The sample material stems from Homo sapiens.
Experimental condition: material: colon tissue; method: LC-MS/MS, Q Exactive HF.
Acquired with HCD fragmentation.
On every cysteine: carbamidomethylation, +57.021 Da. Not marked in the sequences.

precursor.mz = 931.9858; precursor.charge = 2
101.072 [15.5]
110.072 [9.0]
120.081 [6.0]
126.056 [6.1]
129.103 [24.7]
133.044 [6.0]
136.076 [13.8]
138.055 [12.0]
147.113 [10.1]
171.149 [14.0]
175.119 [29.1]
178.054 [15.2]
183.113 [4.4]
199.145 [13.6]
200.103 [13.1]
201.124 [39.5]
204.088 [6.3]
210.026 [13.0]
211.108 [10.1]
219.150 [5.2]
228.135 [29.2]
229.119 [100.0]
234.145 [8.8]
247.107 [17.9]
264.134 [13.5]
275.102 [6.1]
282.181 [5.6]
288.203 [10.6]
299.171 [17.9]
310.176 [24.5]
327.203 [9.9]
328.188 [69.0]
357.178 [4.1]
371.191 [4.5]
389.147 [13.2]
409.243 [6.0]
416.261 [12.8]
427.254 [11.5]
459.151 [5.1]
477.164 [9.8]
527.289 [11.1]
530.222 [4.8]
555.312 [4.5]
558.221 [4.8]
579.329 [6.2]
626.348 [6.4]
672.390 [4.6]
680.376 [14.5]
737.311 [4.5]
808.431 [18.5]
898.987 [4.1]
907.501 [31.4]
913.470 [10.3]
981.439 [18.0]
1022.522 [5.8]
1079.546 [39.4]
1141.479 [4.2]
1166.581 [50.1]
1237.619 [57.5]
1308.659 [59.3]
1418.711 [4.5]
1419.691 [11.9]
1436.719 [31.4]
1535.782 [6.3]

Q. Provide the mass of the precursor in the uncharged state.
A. The calculation (m/z − 1.00728) × 2 returns 1861.957 Da.

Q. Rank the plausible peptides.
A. {"Q[Deamidated]VVVQAASGDVQTYQIR": 0.99}

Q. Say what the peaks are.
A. 101.072 = imm Q; 136.076 = imm Y; 171.149 = int(VV-28); 175.119 = y1; 199.145 = int(VV); 200.103 = int(QA); 201.124 = a2; 211.108 = b2-18; 228.135 = int(VQ); 229.119 = b2; 288.203 = y2; 299.171 = int(VQA); 310.176 = b3-18; 327.203 = int(VVQ); 328.188 = b3; 409.243 = b4-18; 416.261 = y3; 427.254 = b4; 555.312 = b5; 579.329 = y4; 626.348 = b6; 680.376 = y5; 808.431 = y6; 907.501 = y7; 1022.522 = y8; 1079.546 = y9; 1166.581 = y10; 1237.619 = y11; 1308.659 = y12; 1418.711 = y13-18; 1419.691 = y13-17; 1436.719 = y13; 1535.782 = y14

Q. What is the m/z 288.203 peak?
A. m/z 288.203 is identified as y2, representing the last 2 residues (IR), charge 1+.